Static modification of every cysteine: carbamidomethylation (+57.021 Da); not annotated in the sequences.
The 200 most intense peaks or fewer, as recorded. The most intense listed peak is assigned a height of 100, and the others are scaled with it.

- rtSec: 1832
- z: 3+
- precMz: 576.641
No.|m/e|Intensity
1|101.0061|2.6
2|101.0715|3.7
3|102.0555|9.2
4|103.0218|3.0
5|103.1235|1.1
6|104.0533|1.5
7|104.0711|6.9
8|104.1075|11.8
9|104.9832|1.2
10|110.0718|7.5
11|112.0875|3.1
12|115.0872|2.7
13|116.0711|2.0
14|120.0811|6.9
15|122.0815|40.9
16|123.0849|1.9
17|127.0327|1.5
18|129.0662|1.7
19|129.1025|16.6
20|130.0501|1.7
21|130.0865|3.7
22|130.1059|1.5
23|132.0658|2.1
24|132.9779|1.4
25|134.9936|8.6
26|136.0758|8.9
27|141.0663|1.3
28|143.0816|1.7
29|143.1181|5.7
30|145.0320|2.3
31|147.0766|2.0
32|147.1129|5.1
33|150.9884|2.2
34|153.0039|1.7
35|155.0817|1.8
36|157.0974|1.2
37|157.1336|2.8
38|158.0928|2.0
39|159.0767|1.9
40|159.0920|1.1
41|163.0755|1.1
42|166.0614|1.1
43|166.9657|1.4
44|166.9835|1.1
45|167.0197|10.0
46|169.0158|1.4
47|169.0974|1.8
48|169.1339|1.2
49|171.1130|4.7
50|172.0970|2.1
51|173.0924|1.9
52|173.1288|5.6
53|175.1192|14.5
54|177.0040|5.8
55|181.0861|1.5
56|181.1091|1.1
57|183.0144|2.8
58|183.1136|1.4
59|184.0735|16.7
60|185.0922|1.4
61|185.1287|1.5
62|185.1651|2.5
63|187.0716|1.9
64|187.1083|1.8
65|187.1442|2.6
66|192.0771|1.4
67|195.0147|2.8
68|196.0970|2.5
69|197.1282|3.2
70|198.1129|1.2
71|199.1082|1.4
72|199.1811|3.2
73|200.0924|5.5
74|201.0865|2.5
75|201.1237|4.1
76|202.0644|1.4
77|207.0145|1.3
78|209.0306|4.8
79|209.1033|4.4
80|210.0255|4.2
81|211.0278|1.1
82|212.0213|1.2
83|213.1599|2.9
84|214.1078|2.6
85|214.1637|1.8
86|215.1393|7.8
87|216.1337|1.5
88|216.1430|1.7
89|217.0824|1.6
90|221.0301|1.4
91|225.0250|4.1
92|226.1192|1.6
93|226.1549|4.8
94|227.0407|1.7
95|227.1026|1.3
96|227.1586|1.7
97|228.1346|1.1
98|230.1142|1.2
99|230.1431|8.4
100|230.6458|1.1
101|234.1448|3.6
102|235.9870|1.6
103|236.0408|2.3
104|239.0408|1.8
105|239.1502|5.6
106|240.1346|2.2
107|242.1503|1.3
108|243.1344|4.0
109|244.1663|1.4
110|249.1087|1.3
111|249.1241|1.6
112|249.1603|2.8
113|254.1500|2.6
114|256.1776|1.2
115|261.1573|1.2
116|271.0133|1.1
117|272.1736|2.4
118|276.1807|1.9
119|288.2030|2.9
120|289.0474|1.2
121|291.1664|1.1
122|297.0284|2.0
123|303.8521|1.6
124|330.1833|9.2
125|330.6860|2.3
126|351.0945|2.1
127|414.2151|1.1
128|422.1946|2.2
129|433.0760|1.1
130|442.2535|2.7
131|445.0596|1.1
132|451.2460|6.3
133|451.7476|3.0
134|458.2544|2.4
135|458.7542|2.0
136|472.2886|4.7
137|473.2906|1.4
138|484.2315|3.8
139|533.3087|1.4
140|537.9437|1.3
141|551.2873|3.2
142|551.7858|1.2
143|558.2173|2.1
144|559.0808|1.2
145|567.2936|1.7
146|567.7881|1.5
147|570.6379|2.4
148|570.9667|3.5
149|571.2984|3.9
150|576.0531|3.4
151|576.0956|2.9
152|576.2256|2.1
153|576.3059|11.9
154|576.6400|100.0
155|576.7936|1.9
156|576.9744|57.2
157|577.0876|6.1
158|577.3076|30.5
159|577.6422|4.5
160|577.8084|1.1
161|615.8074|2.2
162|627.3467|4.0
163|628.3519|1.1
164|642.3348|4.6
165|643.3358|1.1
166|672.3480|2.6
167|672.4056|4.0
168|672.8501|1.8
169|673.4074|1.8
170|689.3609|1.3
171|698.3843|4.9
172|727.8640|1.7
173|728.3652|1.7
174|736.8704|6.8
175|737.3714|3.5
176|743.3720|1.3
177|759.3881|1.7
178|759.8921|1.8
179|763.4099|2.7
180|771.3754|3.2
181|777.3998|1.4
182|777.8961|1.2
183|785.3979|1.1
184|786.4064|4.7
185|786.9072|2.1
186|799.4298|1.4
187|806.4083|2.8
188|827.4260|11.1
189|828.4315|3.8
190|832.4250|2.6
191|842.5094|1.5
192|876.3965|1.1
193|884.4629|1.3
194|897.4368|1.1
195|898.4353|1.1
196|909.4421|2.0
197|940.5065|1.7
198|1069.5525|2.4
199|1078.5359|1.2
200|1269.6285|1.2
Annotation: Imm-Q (101.0715), Imm-E (102.0555), Imm-R-NH3 (112.0875), b2-NH3++ (120.0811), y1-NH3+ (158.0928), y1+ (175.1192), y3++ (230.1431), y3++ 13C (230.6458), b2-NH3+ (239.1502), b2+ (256.1776), y5++ (330.1833), y5++ 13C (330.6860), b7++ (414.2151), y3-NH3+ (442.2535), y7++ (451.2460), y7++ 13C (451.7476), y9++ (551.2873), y9++ 13C (551.7858), parent-H2O+++ (570.6379), parent-NH3+++ (570.9667), parent-NH3+++ 13C (571.2984), parent+++ (576.6400), parent+++ 13C (576.9744), parent+++ 13C2 (577.3076), parent+++ 13C3 (577.6422), y10++ (615.8074), b5+ (627.3467), b5+ 13C (628.3519), y5-NH3+ (642.3348), y5-NH3+ 13C (643.3358), y11++ (672.3480), y11++ 13C (672.8501), b6+ (698.3843), y12-H2O++ (727.8640), y12-H2O++ 13C (728.3652), y12++ (736.8704), y12++ 13C (737.3714), y6-NH3+ (771.3754), b13++ (777.3998), b13++ 13C (777.8961), a7+ (799.4298), y13-NH3++ (806.4083), b7+ (827.4260), b7+ 13C (828.4315), y7-NH3+ (884.4629), b8+ (940.5065), b9+ (1069.5525), b11+ (1269.6285)
First choice: VRELEAELEAEQRR, 99%
PTMs: none | Elemental formula: C71H122N24O26 | Calculated mass: 1726.8962 Da | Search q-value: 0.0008 | Stretches of unproven order: V1-R2, A10-E11, Q12-R13

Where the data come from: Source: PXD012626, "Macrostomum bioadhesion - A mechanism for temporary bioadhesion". Species of origin: Macrostomum lignano. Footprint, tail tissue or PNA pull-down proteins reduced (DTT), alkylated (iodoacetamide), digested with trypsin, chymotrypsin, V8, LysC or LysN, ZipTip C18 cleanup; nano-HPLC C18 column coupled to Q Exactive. Sample details: strain: DV1. Protease: trypsin. Instrument = Q Exactive; fragmentation = HCD.